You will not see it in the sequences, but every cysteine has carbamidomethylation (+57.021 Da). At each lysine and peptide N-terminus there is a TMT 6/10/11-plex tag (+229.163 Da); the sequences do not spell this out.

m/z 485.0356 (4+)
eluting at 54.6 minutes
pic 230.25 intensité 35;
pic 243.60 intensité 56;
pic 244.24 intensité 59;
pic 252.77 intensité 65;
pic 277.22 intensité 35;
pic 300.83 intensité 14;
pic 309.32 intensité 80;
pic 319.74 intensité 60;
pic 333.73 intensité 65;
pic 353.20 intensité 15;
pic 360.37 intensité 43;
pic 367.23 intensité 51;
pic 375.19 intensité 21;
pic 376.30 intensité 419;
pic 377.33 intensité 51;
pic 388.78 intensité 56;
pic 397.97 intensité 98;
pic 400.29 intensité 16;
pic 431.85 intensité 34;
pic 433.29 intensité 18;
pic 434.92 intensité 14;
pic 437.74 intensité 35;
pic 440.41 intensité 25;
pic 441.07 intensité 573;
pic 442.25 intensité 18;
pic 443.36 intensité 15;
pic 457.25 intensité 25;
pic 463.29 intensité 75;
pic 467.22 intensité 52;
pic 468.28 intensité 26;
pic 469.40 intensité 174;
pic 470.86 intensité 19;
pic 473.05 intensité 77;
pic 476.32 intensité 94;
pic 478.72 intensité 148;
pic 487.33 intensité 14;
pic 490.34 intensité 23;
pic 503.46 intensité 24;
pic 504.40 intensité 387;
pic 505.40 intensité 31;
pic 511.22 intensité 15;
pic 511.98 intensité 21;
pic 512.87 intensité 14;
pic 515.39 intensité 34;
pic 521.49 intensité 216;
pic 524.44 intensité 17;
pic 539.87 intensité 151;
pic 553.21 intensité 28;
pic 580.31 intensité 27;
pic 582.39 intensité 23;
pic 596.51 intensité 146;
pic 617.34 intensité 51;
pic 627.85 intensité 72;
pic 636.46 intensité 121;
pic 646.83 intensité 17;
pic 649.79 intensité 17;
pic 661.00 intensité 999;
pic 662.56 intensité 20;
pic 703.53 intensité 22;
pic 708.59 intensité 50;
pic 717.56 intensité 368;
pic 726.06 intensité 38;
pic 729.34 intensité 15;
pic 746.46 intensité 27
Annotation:
  376.30 y1 +K
  617.34 y3 +IQ
  309.32 y3 2+
  746.46 y4 +E
  636.46 y9 2+
  367.23 b1 +H
  553.21 b2 +W
  539.87 b7 2+
  596.51 b8 2+ +L
  397.97 b8 3+
  661.00 b9 2+ +E
  441.07 b9 3+
  717.56 b10 2+ +I
  478.72 b10 3+
  521.49 b11 3+ +Q
  504.40 y2 or b6 2+
  377.33 y1 iso1
Candidate sequences:
1) HWLFGHALEIQK (99%)
Calculated mass: 1936.1089 Da
Precursor mass error: +2.3 ppm
Explained intensity: 69%

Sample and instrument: The sample is from Mus musculus. Recorded for this sample: material: liver; strain: Collaborative Cross inbred strains (mixed); mixed: 10 Collaborative Cross mice of both sexes plus pooled reference channel. Protein digestion was performed with trypsin. Data were collected with CID fragmentation on Orbitrap Fusion Lumos. MS2 resolution: low (0.5 m/z tolerance).